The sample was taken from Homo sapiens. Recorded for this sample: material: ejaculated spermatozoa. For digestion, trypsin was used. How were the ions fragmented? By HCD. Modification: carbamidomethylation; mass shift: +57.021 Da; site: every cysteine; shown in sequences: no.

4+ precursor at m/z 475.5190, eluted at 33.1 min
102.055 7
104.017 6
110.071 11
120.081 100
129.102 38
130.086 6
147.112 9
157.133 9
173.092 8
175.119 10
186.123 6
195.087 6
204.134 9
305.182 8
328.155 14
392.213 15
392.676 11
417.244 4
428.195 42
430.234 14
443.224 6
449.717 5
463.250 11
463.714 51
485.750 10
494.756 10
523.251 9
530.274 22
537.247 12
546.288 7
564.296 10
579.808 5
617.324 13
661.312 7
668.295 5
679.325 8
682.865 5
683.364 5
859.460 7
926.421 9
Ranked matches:
1) KLKELEVAEGGKAELER [99%]
Calculated monoisotopic mass: 1898.0473 Da
Error: -0.2 ppm
Species: Homo sapiens
Observed mass: 1898.047 Da
Residues the ladder does not order: K1-E6, G10-K12, L15-E16
Fragment assignments:
E immonium: 102.055
y1: 175.119
y3: 417.244
y8++: 430.234
y9-H2O++: 485.750
y9++: 494.756
y10++: 530.274
y4: 546.288
y11++: 579.808
y5: 617.324
y8: 859.460